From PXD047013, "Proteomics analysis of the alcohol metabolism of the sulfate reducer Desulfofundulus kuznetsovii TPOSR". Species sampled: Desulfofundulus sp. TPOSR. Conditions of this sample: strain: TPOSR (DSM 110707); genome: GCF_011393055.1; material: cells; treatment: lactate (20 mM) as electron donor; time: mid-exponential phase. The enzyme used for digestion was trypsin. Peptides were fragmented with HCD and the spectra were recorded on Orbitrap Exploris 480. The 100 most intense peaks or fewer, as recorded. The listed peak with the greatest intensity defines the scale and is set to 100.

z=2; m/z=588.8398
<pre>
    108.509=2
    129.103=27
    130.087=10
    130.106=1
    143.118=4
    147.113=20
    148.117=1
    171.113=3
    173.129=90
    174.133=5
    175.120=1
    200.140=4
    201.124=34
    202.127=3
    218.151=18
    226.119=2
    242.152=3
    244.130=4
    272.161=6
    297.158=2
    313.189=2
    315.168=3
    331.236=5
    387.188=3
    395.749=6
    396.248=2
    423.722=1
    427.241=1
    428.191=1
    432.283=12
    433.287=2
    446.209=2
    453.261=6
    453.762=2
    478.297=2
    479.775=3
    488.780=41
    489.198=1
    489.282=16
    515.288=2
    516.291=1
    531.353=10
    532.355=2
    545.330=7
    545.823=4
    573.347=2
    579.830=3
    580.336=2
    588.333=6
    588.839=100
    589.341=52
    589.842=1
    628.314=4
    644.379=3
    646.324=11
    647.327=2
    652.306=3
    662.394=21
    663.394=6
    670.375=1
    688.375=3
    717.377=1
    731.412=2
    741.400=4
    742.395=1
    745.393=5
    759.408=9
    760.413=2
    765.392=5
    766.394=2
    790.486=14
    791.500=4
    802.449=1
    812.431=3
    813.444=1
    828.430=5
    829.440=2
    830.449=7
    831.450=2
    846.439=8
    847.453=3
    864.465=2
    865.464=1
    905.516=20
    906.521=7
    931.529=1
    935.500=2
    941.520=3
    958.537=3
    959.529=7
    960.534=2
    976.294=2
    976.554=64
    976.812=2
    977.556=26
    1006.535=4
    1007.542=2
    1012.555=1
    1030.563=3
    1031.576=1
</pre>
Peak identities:
precursor++: 588.84
a2: 173.13
y9: 976.55
precursor++ isotope: 589.34
y9++: 488.78
b2: 201.12
y1-H2O: 129.10
y9 isotope: 977.56
y6: 662.39
y8: 905.52
y1: 147.11
y2: 218.15
y9++ isotope: 489.28
y7: 790.49
y4: 432.28
b6: 646.32
y5: 531.35
y1-NH3: 130.09
b8: 846.44
y10++: 545.33
b9: 959.53
y8 isotope: 906.52
y6 isotope: 663.39
b3: 272.16
y8++: 453.26
y7++: 395.75
b7: 745.39
a2 isotope: 174.13
b8-H2O: 828.43
y3: 331.24
b6-H2O: 628.31
y2-H2O: 200.14
DK internal: 244.13
y9-H2O: 958.54
b10: 1030.56
b9-H2O: 941.52
b4: 387.19
y9-H2O++: 479.78
precursor-H2O++: 579.83
y6-H2O: 644.38
ADK internal: 315.17
b2 isotope: 202.13
b5: 515.29
y8++ isotope: 453.76
b6 isotope: 647.33
b9 isotope: 960.53
y5 isotope: 532.36
ADKM internal: 446.21
y4 isotope: 433.29
b8-H2O isotope: 829.44
precursor-H2O++ isotope: 580.34
y7++ isotope: 396.25
b10-H2O: 1012.56
a9: 931.53
y1-H2O isotope: 130.11
b10 isotope: 1031.58
b8++: 423.72
precursor++ 2nd isotope: 589.84
b5 isotope: 516.29
y1 isotope: 148.12
Sequence: SIADKMVTLAK (confident, 99%)
Modified residues: none; Mass error: +5.6 ppm; Intensity explained: 87%; Bonds covered: 10 of 10; Neutral mass: 1175.665 Da; Order not fixed by the main ion series: none